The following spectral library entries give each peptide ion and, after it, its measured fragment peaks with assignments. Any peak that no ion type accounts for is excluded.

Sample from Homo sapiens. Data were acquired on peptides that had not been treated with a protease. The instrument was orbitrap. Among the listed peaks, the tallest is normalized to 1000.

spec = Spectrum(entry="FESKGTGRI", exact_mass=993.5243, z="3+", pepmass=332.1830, mz=[74.061,84.045,84.082,86.097,114.092,120.081,132.102,198.124,216.135,249.124,273.154,277.120,307.686,345.226,446.273,485.287,503.295,631.389,700.415,718.419,829.455,847.465], intensity=[15,17,78,54,67,1000,11,16,51,80,18,16,29,57,57,33,475,136,37,142,478,84], assignment=["Imm-T","Imm-E-H2O","Imm-K-NH3","Imm-L/I","y1-H2O+","Imm-F","y1+","int SK-H2O","int SK","a2+","int SKG","b2+","y6-NH3++","y3+","y4+","y5-H2O+","y5+","y6+","y7-H2O+","y7+","y8-H2O+","y8+"])
Est. probability: 99%

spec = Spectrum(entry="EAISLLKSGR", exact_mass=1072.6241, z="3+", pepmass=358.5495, mz=[84.045,84.082,86.097,102.055,112.087,175.119,183.077,319.173,337.221,447.268,560.351,673.435,760.467,873.553], intensity=[127,86,1000,106,31,122,37,144,58,227,340,39,563,133], assignment=["Imm-E-H2O","Imm-K-NH3","Imm-L/I","a1+","Imm-R-NH3","y1+","b2-H2O+","y3+","y6++","y4+","y5+","y6+","y7+","y8+"])
Est. probability: 99%

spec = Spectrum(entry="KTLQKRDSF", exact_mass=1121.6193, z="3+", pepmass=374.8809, mz=[84.045,84.082,86.097,101.072,120.081,166.087,187.145,197.129,213.123,215.140,253.118,381.698,382.189,390.707,427.247,435.761,479.277,524.245,652.347,762.379,780.402,893.487,940.519,976.523,994.534,1122.626], intensity=[34,1000,82,59,357,120,233,23,25,47,36,35,40,16,15,10,10,53,127,48,188,169,39,135,585,107], assignment=["Imm-Q-NH3","Imm-K-NH3","Imm-L/I","Imm-Q","Imm-F","y1+","int TL-CO","int TL-H2O","b2-NH3+","int TL","y2+","y6-H2O++","y6-NH3++","y6++","b7-NH3++","b7++","b8++","y4+","y5+","y6-H2O+","y6+","y7+","b8-NH3+","y8-H2O+","y8+","prec+"])
Est. probability: 99%

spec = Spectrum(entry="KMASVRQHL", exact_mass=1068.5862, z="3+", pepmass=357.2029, mz=[84.045,84.082,86.097,104.053,110.072,132.102,243.116,269.161,397.221,414.244,461.245,462.745,553.319,652.381,739.421,810.453,910.508,938.501,941.498], intensity=[23,1000,338,140,218,88,17,26,11,17,34,22,31,33,230,291,99,21,316], assignment=["Imm-Q-NH3","Imm-K-NH3","Imm-L/I","Imm-M","Imm-H","y1+","b2-NH3+","y2+","y3+","int ASVR","b8-NH3++","y8-NH3++","y4+","y5+","y6+","y7+","a8+","b8+","y8+"])
Est. probability: 99%

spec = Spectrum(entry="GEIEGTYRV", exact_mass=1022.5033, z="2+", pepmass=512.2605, mz=[72.082,84.045,86.097,102.056,118.087,136.076,159.077,187.072,215.139,243.134,272.162,274.187,300.156,437.251,478.241,538.297,577.310,595.322,706.353,724.364,837.447], intensity=[41,23,887,40,26,14,196,385,144,135,37,29,88,66,34,77,32,950,202,1000,293], assignment=["Imm-V","Imm-E-H2O","Imm-L/I","Imm-E","y1+","Imm-Y","a2+","b2+","int EI-CO","int EI","a3+","y2+","b3+","y3+","int GTYR","y4+","y5-H2O+","y5+","y6-H2O+","y6+","y7+"])
Est. probability: 99%

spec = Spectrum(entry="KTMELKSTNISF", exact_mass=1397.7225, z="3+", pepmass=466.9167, mz=[101.108,120.081,166.087,171.077,189.086,205.101,212.140,216.098,230.151,233.097,235.109,253.119,261.091,361.193,362.140,374.173,472.219,473.206,475.223,490.233,508.267,565.304,575.323,585.306,603.320,731.415,818.437,901.477,1016.510,1033.541,1118.626,1146.623,1216.629], intensity=[25,936,1000,27,27,34,31,34,43,41,58,406,47,41,54,34,29,30,29,102,33,33,51,61,327,71,52,51,272,316,369,58,57], assignment=["a1+","Imm-F","y1+","int ST-H2O","int ST","int TM-CO","b2-H2O+","int TN","b2+","int TM","y2-H2O+","y2+","int ME","b3+","int TME","int MEL","b4-H2O+","b4-NH3+","int TMEL","b4+","b9-H2O++","b10-NH3++","a5+","y10++","b5+","b6+","b7+","b8-H2O+","b9-NH3+","b9+","a10+","b10+","b11-NH3+"])
Est. probability: 99%